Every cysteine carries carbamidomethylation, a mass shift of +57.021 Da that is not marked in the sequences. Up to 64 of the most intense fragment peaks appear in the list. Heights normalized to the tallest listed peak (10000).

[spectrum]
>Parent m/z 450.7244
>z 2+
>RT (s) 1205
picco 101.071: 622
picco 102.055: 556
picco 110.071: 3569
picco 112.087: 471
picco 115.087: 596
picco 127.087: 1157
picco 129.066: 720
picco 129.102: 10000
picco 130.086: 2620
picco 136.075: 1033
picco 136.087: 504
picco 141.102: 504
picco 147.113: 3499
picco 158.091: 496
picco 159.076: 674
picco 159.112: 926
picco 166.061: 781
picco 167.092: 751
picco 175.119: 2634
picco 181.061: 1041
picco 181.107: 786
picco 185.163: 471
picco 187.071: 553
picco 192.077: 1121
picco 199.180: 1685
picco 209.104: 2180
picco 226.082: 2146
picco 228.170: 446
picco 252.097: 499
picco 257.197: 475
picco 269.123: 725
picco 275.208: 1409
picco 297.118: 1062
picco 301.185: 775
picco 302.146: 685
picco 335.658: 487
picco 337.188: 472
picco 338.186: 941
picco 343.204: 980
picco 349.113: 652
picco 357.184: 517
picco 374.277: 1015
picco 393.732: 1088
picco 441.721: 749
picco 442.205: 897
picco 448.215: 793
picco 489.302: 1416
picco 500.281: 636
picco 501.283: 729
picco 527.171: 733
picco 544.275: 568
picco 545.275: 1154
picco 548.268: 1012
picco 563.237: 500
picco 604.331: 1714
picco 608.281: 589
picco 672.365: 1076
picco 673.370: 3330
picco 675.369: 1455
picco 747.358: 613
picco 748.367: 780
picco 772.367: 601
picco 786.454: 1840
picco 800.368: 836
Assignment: [Gln->pyro-Glu]-QNADDVKK
Chance of being right: 0.99
PTMs: cyclisation to pyroglutamate on the N-terminus | Elemental formula: C37H61N11O15 | Explained intensity: 41% | Protein match: Laminin subunit beta-1 (Lamb1, P02469) | Residues the ladder does not order: Q1-N2
Ions assigned: {"Q immonium": 101.071, "y1-H2O": 129.102, "y1-NH3": 130.086, "y1": 147.113, "b2": 226.082, "y2-H2O": 257.197, "a3": 269.123, "y2": 275.208, "b3": 297.118, "y6^2": 338.186, "y3": 374.277, "precursor-H2O^2": 441.721, "precursor-NH3^2": 442.205, "y4": 489.302, "b5": 527.171, "y5": 604.331, "y6": 675.369}

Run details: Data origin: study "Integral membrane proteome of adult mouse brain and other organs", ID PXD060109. This one is from Mus musculus. Experimental condition: genotype: wild type; material: lung; extract: integral membrane fraction (carbonate-extracted); time: adult. Protein digestion was performed with trypsin.